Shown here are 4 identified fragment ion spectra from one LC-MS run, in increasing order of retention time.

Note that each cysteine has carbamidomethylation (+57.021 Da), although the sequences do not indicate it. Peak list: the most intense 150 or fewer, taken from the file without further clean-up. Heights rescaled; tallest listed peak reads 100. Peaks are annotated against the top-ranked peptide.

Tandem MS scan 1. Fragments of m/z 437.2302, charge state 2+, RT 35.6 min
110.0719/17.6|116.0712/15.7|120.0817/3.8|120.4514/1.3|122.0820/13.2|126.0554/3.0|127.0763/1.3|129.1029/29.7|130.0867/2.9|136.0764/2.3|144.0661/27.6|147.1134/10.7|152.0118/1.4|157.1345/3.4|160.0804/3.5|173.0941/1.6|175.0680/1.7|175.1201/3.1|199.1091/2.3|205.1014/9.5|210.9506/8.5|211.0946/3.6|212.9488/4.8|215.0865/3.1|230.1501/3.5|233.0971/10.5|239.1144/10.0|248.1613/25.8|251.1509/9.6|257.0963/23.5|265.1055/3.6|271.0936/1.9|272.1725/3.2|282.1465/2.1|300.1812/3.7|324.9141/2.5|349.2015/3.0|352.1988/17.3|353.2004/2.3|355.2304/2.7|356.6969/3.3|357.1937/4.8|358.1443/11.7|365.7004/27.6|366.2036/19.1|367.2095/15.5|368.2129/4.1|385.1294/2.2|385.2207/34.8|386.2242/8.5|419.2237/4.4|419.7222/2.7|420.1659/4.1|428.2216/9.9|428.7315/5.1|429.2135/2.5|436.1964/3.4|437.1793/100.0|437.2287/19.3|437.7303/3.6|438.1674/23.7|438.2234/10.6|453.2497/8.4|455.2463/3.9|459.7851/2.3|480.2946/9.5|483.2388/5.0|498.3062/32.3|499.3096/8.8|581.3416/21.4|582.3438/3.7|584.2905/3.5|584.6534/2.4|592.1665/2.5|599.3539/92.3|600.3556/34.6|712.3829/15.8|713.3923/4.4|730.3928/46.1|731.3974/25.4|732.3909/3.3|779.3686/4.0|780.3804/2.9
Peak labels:
y1+ +K 147.1134
y2+ +T 248.1613
y3+ +H 385.2207
y4+ +L 498.3062
y5+ +T 599.3539
y5++ 300.1812
y6+ +M 730.3928
y6++ 365.7004
b1+ +[Acetyl]-T 144.0661
y1-H2O+ 129.1029
y1-NH3+ 130.0867
y2-H2O+ 230.1501
y3-H2O+ 367.2095
y4-H2O+ 480.2946
y5-H2O+ 581.3416
y6-H2O+ 712.3829
y6-H2O++ 356.6969
b2-H2O+ 257.0963
b3-H2O+ 358.1443
a1+ 116.0712
prec-H2O++ 428.2216
prec++ 437.2287
internal-MT-CO 205.1014
internal-MT-H2O 215.0865
internal-MT 233.0971
internal-HT 239.1144
internal-LH 251.1509
internal-TLH 352.1988
internal-TLHT 453.2497
internal-MTLH 483.2388
imm H 110.0719
internal-TLH M+1 353.2004
y6++ M+1 366.2036
y3-H2O+ M+1 368.2129
y3+ M+1 386.2242
prec++ M+1 437.7303
y4+ M+1 499.3096
y5-H2O+ M+1 582.3438
y5+ M+1 600.3556
y6-H2O+ M+1 713.3923
y6+ M+1 731.3974
Interpretation: [Acetyl]-TMTLHTK (confident, 99%)
Chemical formula: C37H64N10O12S
Precursor mass error: +3.7 ppm
Bonds covered: 6 of 6

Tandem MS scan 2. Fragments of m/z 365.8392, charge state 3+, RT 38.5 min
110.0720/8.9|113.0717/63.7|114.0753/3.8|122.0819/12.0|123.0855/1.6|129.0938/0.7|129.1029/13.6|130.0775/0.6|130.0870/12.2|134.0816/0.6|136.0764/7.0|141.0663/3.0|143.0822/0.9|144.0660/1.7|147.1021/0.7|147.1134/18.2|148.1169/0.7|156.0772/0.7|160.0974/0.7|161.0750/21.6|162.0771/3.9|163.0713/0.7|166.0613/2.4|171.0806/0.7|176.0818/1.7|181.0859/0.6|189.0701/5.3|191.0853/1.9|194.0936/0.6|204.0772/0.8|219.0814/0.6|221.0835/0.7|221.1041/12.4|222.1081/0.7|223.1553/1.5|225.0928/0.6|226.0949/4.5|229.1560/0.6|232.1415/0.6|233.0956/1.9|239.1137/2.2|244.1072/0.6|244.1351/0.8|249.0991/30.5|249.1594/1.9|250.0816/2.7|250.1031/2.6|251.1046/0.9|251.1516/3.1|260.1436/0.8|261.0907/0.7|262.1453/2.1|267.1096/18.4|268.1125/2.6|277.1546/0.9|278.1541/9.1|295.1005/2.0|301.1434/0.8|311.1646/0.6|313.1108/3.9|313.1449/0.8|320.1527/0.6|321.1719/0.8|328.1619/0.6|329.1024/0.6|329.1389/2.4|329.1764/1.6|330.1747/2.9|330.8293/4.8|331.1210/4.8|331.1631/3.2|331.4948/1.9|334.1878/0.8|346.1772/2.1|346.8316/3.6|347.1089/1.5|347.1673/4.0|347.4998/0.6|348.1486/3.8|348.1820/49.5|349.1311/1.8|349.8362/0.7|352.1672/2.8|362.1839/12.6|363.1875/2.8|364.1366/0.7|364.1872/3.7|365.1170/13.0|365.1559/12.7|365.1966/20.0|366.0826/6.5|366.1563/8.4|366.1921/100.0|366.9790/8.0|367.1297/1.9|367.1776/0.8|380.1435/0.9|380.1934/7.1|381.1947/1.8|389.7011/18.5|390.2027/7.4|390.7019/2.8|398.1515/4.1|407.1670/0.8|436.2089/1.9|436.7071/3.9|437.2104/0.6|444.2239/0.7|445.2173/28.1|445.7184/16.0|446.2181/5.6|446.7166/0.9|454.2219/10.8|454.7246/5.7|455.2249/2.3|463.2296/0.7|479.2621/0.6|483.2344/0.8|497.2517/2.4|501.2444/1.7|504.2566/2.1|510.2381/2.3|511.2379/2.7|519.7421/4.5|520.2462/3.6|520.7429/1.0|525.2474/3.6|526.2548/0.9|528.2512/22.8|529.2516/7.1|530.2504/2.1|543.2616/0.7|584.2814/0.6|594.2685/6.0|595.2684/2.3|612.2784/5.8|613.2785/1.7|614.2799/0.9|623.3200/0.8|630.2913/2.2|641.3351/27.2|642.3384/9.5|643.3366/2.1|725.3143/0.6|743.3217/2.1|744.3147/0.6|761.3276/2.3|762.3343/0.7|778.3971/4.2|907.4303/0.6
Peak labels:
y1+ +K 147.1134
y2+ +M 278.1541
y4+ +YS 528.2512
y5+ +L 641.3351
y5++ 321.1719
y6+ +H 778.3971
y6++ 389.7011
y7+ +E 907.4303
y7++ 454.2219
y8++ +M 519.7421
y8+++ 346.8316
b2+ +GM 189.0701
y1-H2O+ 129.1029
y1-NH3+ 130.0870
y2-H2O+ 260.1436
y4-H2O+ 510.2381
y5-H2O+ 623.3200
y7-H2O++ 445.2173
a2+ 161.0750
internal-LYS-H2O 346.1772
internal-EHL-H2O 362.1839
internal-LYS 364.1872
internal-MEH-H2O 380.1435
internal-EHL 380.1934
internal-MEH 398.1515
internal-HLYS 501.2444
internal-MEHL 511.2379
internal-EHLY 543.2616
imm H 110.0720
imm Y 136.0764
y1+ M+1 148.1169
a2+ M+1 162.0771
y8+++ M+1 347.1673
y8+++ M+2 347.4998
internal-EHL-H2O M+1 363.1875
internal-EHL M+1 381.1947
y6++ M+1 390.2027
y6++ M+2 390.7019
y7-H2O++ M+1 445.7184
y7-H2O++ M+2 446.2181
y7-H2O++ M+3 446.7166
y7++ M+1 454.7246
y7++ M+2 455.2249
y8++ M+1 520.2462
y8++ M+2 520.7429
y4+ M+1 529.2516
y4+ M+2 530.2504
y5+ M+1 642.3384
y5+ M+2 643.3366
Interpretation: GMEHLYSMK (confident, 99%)
Chemical formula: C47H74N12O14S2
Precursor mass error: +6.3 ppm
Bonds covered: 7 of 8

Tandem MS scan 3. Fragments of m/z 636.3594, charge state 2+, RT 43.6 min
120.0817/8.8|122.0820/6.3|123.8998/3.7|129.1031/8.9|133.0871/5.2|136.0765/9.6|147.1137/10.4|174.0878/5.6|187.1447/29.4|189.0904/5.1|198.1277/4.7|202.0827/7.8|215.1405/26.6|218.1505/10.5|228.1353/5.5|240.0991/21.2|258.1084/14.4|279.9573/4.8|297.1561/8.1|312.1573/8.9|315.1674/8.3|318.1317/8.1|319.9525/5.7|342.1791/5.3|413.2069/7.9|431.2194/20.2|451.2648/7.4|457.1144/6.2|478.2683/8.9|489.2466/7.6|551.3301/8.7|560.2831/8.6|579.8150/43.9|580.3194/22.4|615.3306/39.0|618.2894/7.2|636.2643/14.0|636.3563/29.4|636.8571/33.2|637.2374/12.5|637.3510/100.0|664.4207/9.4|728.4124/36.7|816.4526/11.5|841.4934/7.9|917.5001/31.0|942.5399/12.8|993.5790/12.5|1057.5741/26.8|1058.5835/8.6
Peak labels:
y1+ +K 147.1137
y2+ +A 218.1505
y4+ +LM[Oxidation] 478.2683
y5+ +H 615.3306
y6+ +I 728.4124
y7+ +L 841.4934
y8+ +T 942.5399
y9+ +D 1057.5741
y10++ +T 579.8150
b2+ +IT 215.1405
b4+ +DT 431.2194
y1-H2O+ 129.1031
y5-CH4SO+ 551.3301
y6-CH4SO+ 664.4207
y9-CH4SO+ 993.5790
b3-H2O+ 312.1573
b4-H2O+ 413.2069
a2+ 187.1447
prec++ 636.3563
internal-TDT 318.1317
y10++ M+1 580.3194
prec++ M+1 636.8571
y9+ M+1 1058.5835
Interpretation: ITDTLIHLM[Oxidation]AK (confident, 99%)
Chemical formula: C56H98N14O17S
Precursor mass error: +6.9 ppm
Bonds covered: 9 of 10

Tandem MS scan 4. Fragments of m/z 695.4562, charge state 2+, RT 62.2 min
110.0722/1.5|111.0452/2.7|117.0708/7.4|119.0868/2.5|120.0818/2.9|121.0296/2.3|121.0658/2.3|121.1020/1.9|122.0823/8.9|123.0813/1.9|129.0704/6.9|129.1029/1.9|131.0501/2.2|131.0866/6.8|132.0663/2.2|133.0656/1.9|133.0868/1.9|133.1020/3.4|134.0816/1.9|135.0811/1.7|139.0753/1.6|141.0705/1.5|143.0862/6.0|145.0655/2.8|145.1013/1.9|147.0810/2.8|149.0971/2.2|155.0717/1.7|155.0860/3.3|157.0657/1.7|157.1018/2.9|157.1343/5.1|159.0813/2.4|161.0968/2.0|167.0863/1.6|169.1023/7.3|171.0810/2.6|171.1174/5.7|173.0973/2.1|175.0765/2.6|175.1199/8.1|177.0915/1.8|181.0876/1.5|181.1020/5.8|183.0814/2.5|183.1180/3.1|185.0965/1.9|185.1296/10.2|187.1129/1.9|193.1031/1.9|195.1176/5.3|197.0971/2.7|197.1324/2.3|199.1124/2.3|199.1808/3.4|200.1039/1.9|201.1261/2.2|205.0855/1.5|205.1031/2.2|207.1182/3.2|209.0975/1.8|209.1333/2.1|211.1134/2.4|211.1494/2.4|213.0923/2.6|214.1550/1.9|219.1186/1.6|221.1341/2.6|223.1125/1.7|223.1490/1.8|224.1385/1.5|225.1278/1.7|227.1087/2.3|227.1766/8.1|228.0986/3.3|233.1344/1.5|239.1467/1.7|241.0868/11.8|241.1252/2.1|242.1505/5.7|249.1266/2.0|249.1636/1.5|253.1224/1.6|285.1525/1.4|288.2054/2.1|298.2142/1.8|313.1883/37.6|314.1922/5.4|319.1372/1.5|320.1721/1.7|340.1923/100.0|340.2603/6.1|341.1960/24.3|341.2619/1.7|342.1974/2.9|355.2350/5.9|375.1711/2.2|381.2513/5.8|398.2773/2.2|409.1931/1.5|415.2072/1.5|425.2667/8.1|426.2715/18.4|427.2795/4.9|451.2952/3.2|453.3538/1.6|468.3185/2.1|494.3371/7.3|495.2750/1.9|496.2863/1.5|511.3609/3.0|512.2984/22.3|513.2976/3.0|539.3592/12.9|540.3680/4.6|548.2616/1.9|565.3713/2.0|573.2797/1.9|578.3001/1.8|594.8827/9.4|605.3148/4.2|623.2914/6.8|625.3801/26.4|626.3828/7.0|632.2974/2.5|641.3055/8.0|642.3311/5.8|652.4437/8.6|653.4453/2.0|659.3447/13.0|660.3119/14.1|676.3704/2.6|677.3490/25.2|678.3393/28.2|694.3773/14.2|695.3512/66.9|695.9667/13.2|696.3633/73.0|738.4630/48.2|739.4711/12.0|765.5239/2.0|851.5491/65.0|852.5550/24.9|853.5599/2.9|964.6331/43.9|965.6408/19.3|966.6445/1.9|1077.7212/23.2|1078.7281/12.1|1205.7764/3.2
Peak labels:
y1+ +R 175.1199
y2+ +I 288.2054
y3+ +H 425.2667
y4+ +S 512.2984
y5+ +L 625.3801
y6+ +I 738.4630
y7+ +L 851.5491
y8+ +L 964.6331
y9+ +L 1077.7212
y10+ +Q 1205.7764
b2+ +LA 185.1296
b3+ +Q 313.1883
b4+ +L 426.2715
b5+ +L 539.3592
b6+ +L 652.4437
b7+ +I 765.5239
y4-NH3+ 495.2750
y10-NH3++ 594.8827
a2+ 157.1343
a4+ 398.2773
a5+ 511.3609
internal-LL-CO 199.1808
internal-AQ 200.1039
internal-LS 201.1261
internal-QL-CO 214.1550
internal-LL 227.1766
internal-QL 242.1505
internal-LLL 340.2603
internal-QLL 355.2350
internal-QLLL 468.3185
imm H 110.0722
b3+ M+1 314.1922
internal-LLL M+1 341.2619
y4+ M+1 513.2976
y5+ M+1 626.3828
b6+ M+1 653.4453
y6+ M+1 739.4711
y7+ M+1 852.5550
y7+ M+2 853.5599
y8+ M+1 965.6408
y8+ M+2 966.6445
y9+ M+1 1078.7281
Interpretation: LAQLLLILSHIR (confident, 99%)
Chemical formula: C65H116N18O15
Precursor mass error: +8.0 ppm
Bonds covered: 10 of 11

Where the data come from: The sample analysed here came from Homo sapiens. Proteolysis: trypsin. Dissociation method: HCD.